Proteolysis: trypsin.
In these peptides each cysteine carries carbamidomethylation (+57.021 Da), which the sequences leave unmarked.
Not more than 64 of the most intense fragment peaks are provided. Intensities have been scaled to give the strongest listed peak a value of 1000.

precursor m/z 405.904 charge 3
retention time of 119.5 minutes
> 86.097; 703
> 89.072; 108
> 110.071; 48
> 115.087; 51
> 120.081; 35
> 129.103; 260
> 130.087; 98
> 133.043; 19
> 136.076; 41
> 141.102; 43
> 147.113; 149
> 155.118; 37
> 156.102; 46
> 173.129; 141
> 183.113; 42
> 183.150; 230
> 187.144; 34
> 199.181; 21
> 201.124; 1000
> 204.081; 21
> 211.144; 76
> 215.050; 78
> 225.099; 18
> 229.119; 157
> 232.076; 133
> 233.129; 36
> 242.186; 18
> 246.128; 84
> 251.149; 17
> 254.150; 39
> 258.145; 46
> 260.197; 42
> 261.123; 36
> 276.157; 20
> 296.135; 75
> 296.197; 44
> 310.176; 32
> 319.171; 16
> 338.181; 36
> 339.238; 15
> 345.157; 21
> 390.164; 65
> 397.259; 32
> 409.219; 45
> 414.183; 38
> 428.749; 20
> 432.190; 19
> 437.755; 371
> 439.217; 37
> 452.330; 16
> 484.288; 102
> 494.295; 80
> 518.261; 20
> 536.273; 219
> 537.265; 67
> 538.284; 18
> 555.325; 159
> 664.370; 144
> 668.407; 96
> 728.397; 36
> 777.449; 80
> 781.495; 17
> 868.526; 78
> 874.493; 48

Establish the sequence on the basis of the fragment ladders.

In neutral form, the 3+ precursor at m/z 405.904 has a mass of 1214.690 Da.

Beginning at water plus a proton (19.018), read the y ions from the C-terminus:
y1 147.113: +128.095 = K
y2 276.157: +129.044 = E
y3 439.217: +163.060 = Y
y4 536.273: +97.056 = P
y5 664.370: +128.097 = K
y6 777.449: +113.079 = L/I
y7 874.493: +97.044 = P
Subtract the last y ion from the whole peptide (MH+): 341.20 = unidentified residues

Combined: [gap 341.20]PLKPYEK. These steps give only the mass of each gap. I and L are not distinguished.

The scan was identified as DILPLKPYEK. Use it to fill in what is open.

Gap 341.20 -> DIL (341.195)
Peptide mass: 1214.691 Da (calculated).

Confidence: 99%
What each peak is: 147.113 = y1; 276.157 = y2; 439.217 = y3; 536.273 = y4; 664.370 = y5; 777.449 = y6; 874.493 = y7; 437.755 = y7²⁺; 494.295 = y8²⁺; 229.119 = b2; 129.103 = y1-H2O; 130.087 = y1-NH3; 258.145 = y2-H2O; 518.261 = y4-H2O; 428.749 = y7-H2O²⁺; 201.124 = a2; 183.150 = LP-CO internal; 211.144 = LP internal; 233.129 = PY-CO internal; 242.186 = LK internal; 261.123 = PY internal; 339.238 = PLK internal; 390.164 = PYE internal; 728.397 = PLKPYE internal; 86.097 = Imm-L/I; 136.076 = Imm-Y